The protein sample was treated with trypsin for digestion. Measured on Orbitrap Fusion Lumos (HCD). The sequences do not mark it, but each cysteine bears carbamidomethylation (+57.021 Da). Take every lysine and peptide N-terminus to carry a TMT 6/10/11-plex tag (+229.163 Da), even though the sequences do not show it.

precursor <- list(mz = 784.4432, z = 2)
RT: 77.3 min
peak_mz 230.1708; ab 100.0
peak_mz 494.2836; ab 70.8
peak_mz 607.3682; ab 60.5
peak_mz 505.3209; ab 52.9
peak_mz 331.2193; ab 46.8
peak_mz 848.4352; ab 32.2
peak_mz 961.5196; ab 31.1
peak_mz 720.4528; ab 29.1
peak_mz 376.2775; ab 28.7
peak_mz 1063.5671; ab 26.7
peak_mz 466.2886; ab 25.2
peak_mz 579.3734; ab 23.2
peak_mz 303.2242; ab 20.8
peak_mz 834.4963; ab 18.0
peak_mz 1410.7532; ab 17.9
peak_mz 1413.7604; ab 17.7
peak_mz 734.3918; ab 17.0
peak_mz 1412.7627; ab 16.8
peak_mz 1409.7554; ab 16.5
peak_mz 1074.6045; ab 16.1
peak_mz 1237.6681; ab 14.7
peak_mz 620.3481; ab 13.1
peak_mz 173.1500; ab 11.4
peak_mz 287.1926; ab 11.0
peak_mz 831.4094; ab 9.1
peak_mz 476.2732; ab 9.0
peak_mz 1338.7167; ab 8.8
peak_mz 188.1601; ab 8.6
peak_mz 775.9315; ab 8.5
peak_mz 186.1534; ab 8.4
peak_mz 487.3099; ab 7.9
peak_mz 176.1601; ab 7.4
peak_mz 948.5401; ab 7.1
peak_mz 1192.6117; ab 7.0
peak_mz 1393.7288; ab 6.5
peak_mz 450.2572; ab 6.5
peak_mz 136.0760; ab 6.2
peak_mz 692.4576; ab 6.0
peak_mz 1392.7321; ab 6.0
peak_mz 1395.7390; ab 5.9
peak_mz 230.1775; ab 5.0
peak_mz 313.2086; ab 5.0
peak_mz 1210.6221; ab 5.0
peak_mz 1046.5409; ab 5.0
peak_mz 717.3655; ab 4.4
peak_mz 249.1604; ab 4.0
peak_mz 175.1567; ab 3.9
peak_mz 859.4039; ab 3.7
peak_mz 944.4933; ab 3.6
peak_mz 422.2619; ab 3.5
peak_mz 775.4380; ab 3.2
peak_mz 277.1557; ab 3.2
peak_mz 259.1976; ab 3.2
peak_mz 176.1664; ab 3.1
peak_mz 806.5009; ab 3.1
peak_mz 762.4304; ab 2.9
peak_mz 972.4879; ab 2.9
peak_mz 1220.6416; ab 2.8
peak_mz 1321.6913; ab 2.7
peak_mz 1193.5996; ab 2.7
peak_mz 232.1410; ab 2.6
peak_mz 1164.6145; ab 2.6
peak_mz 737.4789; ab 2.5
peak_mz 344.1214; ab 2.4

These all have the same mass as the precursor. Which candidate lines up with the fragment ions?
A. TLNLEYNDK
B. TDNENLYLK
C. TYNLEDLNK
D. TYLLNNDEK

TYLLNNDEK (D).

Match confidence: very high
Peak annotations: 136.0760 imm. Y; 230.1708 intact tag; 249.1604 internal YL-CO; 277.1557 internal YL; 303.2242 a1; 331.2193 b1; 344.1214 internal NND; 376.2775 y1; 466.2886 a2; 476.2732 b2-H2O; 487.3099 y2-H2O; 494.2836 b2; 505.3209 y2; 579.3734 a3; 607.3682 b3; 620.3481 y3; 692.4576 a4; 717.3655 y4-NH3; 720.4528 b4; 734.3918 y4; 775.4380 precursor-H2O^2; 775.9315 precursor-NH3^2; 806.5009 a5; 831.4094 y5-NH3; 834.4963 b5; 848.4352 y5; 944.4933 y6-NH3; 948.5401 b6; 961.5196 y6; 1046.5409 b7-NH3; 1063.5671 b7; 1074.6045 y7; 1164.6145 a8; 1192.6117 b8; 1220.6416 y8-NH3; 1237.6681 y8